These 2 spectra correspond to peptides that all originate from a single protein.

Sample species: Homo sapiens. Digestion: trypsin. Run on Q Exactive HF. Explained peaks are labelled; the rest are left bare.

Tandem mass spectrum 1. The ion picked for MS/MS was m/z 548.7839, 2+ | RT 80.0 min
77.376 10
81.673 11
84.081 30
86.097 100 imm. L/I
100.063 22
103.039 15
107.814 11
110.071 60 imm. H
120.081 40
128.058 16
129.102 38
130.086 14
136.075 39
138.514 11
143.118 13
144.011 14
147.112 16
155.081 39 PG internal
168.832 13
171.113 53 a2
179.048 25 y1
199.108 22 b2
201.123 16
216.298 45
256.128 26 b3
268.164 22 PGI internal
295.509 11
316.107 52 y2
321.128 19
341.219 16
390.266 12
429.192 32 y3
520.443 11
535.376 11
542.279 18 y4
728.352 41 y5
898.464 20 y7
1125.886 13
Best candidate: TPGIWLLHC(cam) (confidence 0.99)

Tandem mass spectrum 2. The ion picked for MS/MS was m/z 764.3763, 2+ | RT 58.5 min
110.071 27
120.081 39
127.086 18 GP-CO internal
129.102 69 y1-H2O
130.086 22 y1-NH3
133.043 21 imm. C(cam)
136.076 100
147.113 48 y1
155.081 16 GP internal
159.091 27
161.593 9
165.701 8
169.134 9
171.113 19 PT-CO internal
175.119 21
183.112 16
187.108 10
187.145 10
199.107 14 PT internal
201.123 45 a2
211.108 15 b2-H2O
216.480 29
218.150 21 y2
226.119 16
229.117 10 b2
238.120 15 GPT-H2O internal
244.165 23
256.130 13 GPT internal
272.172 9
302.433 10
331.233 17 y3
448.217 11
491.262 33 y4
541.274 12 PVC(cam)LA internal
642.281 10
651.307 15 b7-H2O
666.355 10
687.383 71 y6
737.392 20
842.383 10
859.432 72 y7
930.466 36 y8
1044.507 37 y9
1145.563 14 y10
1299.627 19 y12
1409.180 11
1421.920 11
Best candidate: EVGPTNAD(cam)PVC(cam)LAK (confidence 0.90)

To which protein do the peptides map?
Ceruloplasmin (CP, P00450).

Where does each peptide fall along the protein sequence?
EVGPTNADPVCLAK (524-537), TPGIWLLHC (1032-1040).

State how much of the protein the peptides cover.
The sequence coverage is 23 of 1065 residues, equal to 2%.